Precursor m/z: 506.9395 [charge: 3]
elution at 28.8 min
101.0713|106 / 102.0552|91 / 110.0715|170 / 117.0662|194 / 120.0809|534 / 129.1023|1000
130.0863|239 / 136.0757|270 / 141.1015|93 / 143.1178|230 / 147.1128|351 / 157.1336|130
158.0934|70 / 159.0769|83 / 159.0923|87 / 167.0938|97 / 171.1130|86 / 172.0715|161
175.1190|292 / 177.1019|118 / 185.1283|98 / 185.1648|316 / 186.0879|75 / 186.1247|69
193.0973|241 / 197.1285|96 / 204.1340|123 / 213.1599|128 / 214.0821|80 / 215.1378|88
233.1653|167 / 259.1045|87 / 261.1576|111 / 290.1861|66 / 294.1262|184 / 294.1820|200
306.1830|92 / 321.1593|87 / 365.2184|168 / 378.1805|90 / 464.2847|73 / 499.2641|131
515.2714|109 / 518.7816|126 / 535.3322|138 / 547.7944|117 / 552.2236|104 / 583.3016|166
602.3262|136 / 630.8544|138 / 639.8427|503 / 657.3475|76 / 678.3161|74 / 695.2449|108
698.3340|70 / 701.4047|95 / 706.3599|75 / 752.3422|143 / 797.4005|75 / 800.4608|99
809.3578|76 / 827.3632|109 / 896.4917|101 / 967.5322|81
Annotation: 101.0713 -> Q immonium, 102.0552 -> E immonium, 117.0662 -> a1, 120.0809 -> F immonium, 129.1023 -> y1-H2O, 130.0863 -> y1-NH3, 147.1128 -> y1, 259.1045 -> b2, 294.1820 -> y2, 365.2184 -> y3, 464.2847 -> y4, 535.3322 -> y5, 630.8544 -> y11++
Plausible peptides:
1) (+57.02)-SNAQRQEIAVAFK: 70%

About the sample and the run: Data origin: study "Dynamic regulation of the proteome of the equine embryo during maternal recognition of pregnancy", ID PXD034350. The sample material stems from Equus caballus. The study examines how the proteome and transcriptome of the equine embryo change during maternal recognition of pregnancy. Embryos were collected by uterine flushing from mares on days 10 to 13 after ovulation, and proteins were compared mainly between small (≤5 mm) and large (≥7 mm) embryos. Sample details: material: embryo (conceptus). The sample was digested using trypsin. How were the spectra acquired? On Q Exactive HF, using HCD.